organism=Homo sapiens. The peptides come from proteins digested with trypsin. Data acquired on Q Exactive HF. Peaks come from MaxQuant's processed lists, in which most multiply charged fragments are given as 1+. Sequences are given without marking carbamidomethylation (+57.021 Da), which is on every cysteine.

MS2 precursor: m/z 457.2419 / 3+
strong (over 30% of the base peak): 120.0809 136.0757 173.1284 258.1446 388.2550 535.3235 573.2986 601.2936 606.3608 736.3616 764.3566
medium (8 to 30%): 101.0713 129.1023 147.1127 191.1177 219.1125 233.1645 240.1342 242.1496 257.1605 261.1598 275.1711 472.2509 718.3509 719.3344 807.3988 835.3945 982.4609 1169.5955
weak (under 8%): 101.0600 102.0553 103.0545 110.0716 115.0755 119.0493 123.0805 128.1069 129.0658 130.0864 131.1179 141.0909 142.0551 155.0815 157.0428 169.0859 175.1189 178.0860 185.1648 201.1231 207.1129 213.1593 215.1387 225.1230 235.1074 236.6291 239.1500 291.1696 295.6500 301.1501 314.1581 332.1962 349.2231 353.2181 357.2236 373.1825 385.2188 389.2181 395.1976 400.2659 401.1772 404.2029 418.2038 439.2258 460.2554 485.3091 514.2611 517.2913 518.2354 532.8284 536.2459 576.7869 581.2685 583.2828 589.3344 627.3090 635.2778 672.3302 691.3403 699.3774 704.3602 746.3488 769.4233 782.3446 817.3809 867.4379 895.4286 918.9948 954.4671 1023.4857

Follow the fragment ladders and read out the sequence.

For precursor m/z 457.2419 and charge 3+: neutral mass 1368.704 Da.

Beginning at water plus a proton (19.018), read the y ions from the C-terminus:
y1 147.1127: +128.0949 = K
y2 275.1711: +128.0584 = Q
y3 388.2550: +113.0839 = L/I
y4 535.3235: +147.0685 = F
y5 606.3608: +71.0373 = A
y6 769.4233: +163.0625 = Y
y(n) 1169.5955: +400.1722 = unidentified residues
Delta mass, final y ion to intact peptide (MH+): 200.12 = a gap that fits L/I + S, or T + V (order open)

Reading from the N-terminal end, the b series starts at a proton (1.007):
b2 201.1231: +200.1158 = a gap that fits L/I + S, or T + V (order open)
b3 357.2236: +156.1005 = R
b4 472.2509: +115.0273 = D
b5 601.2936: +129.0427 = E
b6 764.3566: +163.0630 = Y
b7 835.3945: +71.0379 = A
b8 982.4609: +147.0664 = F
The whole peptide (MH+ - H2O) lies 369.24 above the last b ion, matching unidentified residues

These singly charged ions give only part of the sequence: (200.1158 Da)RDEYAFLQK. Leu and Ile weigh the same, so both are written L.

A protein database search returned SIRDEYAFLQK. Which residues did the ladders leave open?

200.1158 Da is SI, whose residues add up to 200.116.
Whole peptide: calculated 1368.704 Da, measured 1368.704.

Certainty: 99%
Fragment matches: 101.0713 imm Q | 102.0553 imm E | 120.0809 imm F | 129.1023 y1-H2O | 130.0864 y1-NH3 | 136.0757 imm Y | 147.1127 y1 | 173.1284 a2 | 191.1177 internal AF-CO | 201.1231 b2 | 207.1129 internal YA-CO | 219.1125 internal AF | 233.1645 internal FL-CO | 235.1074 internal YA | 236.6291 b4 2+ | 242.1496 internal LQ | 257.1605 y2-H2O | 258.1446 y2-NH3 | 261.1598 internal FL | 275.1711 y2 | 301.1501 b5 2+ | 332.1962 internal AFL | 357.2236 b3 | 385.2188 y6 2+ | 388.2550 y3 | 389.2181 internal FLQ | 401.1772 internal RDE | 418.2038 b7 2+ | 460.2554 internal AFLQ | 472.2509 b4 | 514.2611 internal IRDE | 535.3235 y4 | 573.2986 a5 | 576.7869 y9-NH3 2+ | 583.2828 b5-H2O | 589.3344 y5-NH3 | 601.2936 b5 | 606.3608 y5 | 736.3616 a6 | 746.3488 b6-H2O | 764.3566 b6 | 769.4233 y6 | 807.3988 a7 | 817.3809 b7-H2O | 835.3945 b7 | 954.4671 a8 | 982.4609 b8 | 1169.5955 y9